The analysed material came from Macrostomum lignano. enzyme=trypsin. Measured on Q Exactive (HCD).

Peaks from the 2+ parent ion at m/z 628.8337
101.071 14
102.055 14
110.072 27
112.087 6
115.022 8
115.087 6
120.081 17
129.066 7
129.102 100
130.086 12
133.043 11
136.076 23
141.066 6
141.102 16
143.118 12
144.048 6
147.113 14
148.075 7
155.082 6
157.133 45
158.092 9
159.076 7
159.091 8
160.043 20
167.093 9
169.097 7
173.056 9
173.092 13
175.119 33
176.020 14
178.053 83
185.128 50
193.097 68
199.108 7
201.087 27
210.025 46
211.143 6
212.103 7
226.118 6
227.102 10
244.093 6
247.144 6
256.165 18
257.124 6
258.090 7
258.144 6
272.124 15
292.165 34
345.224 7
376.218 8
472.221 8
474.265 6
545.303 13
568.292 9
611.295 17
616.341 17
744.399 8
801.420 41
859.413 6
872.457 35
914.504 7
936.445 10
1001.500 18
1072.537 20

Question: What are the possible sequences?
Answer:
* ALAEAGQAAEVAR - confident

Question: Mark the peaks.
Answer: [(175.12, "y1"), (345.22, "y3"), (474.27, "y4"), (545.30, "y5"), (616.34, "y6"), (744.40, "y7"), (801.42, "y8"), (872.46, "y9"), (1001.50, "y10"), (1072.54, "y11"), (185.13, "b2"), (256.17, "b3"), (158.09, "y1-NH3"), (157.13, "a2"), (257.12, "internal-AGQ"), (272.12, "internal-AEA"), (101.07, "Q immonium"), (102.06, "E immonium"), (112.09, "R-NH3 immonium")]